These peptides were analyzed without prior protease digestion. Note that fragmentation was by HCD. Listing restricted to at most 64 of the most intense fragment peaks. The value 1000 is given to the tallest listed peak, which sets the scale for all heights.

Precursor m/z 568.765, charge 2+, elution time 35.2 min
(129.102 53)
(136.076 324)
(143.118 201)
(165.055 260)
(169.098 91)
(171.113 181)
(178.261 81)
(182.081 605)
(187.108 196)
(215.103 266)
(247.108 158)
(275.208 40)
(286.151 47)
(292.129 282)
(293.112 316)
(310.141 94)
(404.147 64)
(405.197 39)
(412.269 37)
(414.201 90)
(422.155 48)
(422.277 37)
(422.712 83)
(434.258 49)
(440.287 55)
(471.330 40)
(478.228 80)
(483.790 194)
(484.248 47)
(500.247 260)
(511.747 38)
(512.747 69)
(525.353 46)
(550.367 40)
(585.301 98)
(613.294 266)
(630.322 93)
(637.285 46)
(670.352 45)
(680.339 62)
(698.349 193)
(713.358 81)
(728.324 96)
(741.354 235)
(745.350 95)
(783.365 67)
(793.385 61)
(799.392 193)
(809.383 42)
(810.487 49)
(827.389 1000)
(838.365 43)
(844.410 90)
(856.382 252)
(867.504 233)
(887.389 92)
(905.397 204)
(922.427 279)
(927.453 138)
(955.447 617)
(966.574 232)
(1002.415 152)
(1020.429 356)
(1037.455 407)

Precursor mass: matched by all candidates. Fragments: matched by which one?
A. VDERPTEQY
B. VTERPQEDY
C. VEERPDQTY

Answer A: VDERPTEQY. Matched b and y ions per candidate: 13 for A, 4 for B and 4 for C.

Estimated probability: 0.99
Assignments: y1 (182.081); y2 (310.141); y5 (637.285); y6 (793.385); y7 (922.427); y8 (1037.455); b2 (215.103); b4 (500.247); b6 (698.349); b7 (827.389); b7^2 (414.201); b8 (955.447); b8^2 (478.228); y2-H2O (292.129); y2-NH3 (293.112); y3-NH3 (422.155); y7-NH3 (905.397); y8-NH3 (1020.429); b6-H2O (680.339); b7-H2O (809.383); b7-H2O^2 (405.197); a2 (187.108); a6 (670.352); a7 (799.392); a8 (927.453); int. ER (286.151); immonium Y (136.076)
Probably co-isolated: AVVGGLDIHKK, charge 2, m/z 568.84; its peaks: b2 (171.113); y2 (275.208); y3 (412.269); y4 (525.353); y7 (810.487); y8 (867.504); y9 (966.574)